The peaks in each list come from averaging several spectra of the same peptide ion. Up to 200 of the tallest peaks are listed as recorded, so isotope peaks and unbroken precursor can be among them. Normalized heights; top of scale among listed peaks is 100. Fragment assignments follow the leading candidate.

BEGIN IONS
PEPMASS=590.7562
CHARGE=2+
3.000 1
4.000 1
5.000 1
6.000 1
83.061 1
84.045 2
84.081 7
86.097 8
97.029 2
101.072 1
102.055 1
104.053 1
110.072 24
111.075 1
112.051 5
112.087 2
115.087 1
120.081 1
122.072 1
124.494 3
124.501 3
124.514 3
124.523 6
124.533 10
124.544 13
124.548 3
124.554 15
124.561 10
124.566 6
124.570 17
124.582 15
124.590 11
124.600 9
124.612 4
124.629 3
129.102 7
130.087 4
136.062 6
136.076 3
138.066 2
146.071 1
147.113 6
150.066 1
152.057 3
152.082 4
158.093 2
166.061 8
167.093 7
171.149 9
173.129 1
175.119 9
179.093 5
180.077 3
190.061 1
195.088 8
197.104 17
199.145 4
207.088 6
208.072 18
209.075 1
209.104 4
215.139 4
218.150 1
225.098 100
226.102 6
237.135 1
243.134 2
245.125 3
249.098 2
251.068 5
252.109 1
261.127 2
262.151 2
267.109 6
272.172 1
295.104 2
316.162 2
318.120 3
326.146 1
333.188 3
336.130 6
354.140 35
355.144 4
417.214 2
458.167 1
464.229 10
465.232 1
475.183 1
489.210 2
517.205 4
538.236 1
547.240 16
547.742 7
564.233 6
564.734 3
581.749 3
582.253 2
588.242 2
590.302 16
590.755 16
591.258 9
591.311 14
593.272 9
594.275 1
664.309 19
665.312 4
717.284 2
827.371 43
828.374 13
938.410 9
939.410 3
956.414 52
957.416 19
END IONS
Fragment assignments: b2+ 225.10 | y8+ 956.41 | y7+ 827.37 | b3+ 354.14 | imm. H 110.07 | y8+ isotope 957.42 | y6+ 664.31 | a2+ 197.10 | y9++ 547.24 | prec++ 590.76 | y7+ isotope 828.37 | y4+ 464.23 | y1+ 175.12 | prec++ isotope 591.26 | y8-H2O+ 938.41 | y5+ 593.27 | y9++ isotope 547.74 | b3-H2O+ 336.13 | b2-H2O+ 207.09 | b2+ isotope 226.10 | internal HE 267.11 | y6+ isotope 665.31 | b4+ 517.21 | b3+ isotope 355.14 | y3+ 333.19 | y8-H2O+ isotope 939.41 | prec-H2O++ 581.75 | imm. Y 136.08 | y2-NH3+ 245.13 | b5+ 588.24 | y1-NH3+ 158.09 | b6+ 717.28 | y2+ 262.15 | imm. E-H2O 84.05 | imm. R-NH3 112.09 | a4+ 489.21 | y3-NH3+ 316.16 | prec-H2O++ isotope 582.25 | internal HE-H2O 249.10 | y5+ isotope 594.28 | imm. E 102.06 | y4+ isotope 465.23 | imm. H isotope 111.08 | a3+ 326.15 | y9-H2O++ 538.24 | imm. M 104.05
Candidate: SHEYAEMASR [0.99]
Formula: C48H73N15O18S; Monoisotopic mass: 1179.4979 Da; Protein: Protein TraG (traG, P33790); Organism: Escherichia coli; Residues whose order the peaks leave open: none

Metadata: Biological source: Escherichia coli. Tandem mass spectra were obtained by HCD.